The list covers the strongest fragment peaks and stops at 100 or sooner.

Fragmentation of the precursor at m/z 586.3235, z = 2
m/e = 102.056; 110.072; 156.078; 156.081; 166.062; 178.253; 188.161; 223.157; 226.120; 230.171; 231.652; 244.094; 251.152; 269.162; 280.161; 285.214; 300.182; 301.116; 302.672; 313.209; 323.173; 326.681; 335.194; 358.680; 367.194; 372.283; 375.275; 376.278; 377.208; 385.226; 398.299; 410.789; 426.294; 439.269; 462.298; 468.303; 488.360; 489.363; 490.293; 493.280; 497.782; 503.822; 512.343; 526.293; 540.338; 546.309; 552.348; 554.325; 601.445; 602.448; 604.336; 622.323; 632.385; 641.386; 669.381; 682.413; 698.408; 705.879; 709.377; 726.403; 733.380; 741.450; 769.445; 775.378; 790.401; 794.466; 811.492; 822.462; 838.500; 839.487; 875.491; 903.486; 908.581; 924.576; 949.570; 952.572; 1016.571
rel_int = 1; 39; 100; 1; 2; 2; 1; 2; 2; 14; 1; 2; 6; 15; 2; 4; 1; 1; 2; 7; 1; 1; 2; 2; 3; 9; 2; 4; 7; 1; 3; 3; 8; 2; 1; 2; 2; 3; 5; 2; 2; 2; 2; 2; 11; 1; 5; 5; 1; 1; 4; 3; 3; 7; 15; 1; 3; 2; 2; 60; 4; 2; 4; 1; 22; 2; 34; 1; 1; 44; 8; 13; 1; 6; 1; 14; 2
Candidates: {"[TMT6plex]-M[Oxidation]INEGLLH": "99%"}
PTMs: a TMT 6/10/11-plex tag on the N-terminus and oxidation on M1
Elemental formula: C48[13C]4H87N12[15N]O15S
Calculated monoisotopic mass: 1170.6270 Da
Explained intensity: 72%
Bonds covered: 7 of 7
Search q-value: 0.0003
Protein match: Extracellular solute-binding protein family 1 (Dhaf_2583, B8FVA1)
Location: 93-100
Species: Desulfitobacterium hafniense
Observed mass: 1170.632 Da
Cleavage: one end was not made by the enzyme
Residues whose order the peaks leave open: none
Ions assigned: 156.078 (y1); 726.403 (b5-CH4SO); 839.487 (b6-CH4SO); 110.072 (imm. H); 790.401 (b5); 269.162 (y2); 669.381 (b4-CH4SO); 952.572 (b7-CH4SO); 230.171 (tag ion); 903.486 (b6); 540.338 (b3-CH4SO); 875.491 (a6); 426.294 (b2-CH4SO); 377.208 (b1); 251.152 (y2-H2O); 554.325 (parent-CH4SO^2+); 490.293 (b2); 604.336 (b3); 733.380 (b4); 1016.571 (b7); 439.269 (y4); 301.116 (int. NEG); 462.298 (a2); 102.056 (imm. E)

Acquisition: The sample was taken from Desulfitobacterium hafniense DCB-2. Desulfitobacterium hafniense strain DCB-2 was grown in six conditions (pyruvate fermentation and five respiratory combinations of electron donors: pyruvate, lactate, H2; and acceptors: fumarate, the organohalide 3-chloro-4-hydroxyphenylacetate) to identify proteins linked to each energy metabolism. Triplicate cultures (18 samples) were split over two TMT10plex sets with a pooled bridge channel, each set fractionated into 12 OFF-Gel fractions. Sample conditions: strain: DCB-2; material: cells; extract: OFF-Gel peptide fraction; fraction: 05. The enzyme used for digestion was trypsin. Tandem mass spectra were obtained on Orbitrap Fusion Lumos by means of HCD fragmentation.